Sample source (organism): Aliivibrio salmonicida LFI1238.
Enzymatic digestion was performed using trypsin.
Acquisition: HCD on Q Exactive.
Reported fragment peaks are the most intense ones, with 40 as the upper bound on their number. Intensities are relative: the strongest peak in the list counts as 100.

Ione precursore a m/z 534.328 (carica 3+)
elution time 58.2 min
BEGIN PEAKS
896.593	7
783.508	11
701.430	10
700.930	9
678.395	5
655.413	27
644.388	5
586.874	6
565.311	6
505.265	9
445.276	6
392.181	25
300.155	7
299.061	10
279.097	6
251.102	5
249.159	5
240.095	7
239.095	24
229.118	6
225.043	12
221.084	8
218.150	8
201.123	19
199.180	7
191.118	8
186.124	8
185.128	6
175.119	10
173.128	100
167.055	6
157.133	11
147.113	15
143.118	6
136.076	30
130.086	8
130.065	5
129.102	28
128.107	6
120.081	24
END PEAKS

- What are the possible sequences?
  1. SILDYLLKPIVQAK, 99%

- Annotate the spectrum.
  129.102 y(1)-H2O, 130.086 y(1)-NH3, 136.076 imm. Y, 147.113 y(1), 173.128 a(2), 201.123 b(2), 218.150 y(2), 229.118 int(LD), 251.102 int(DY-CO), 279.097 int(DY), 392.181 int(LDY), 445.276 y(4), 505.265 int(ILDY), 586.874 y(10)²⁺, 644.388 y(11)²⁺, 655.413 y(6), 700.930 y(12)²⁺, 701.430 y(12)²⁺ isotope, 783.508 y(7), 896.593 y(8)

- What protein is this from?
  Membrane fusion protein (MFP) family protein (VSAL_II1101, B6EPY9), residues 444 to 457.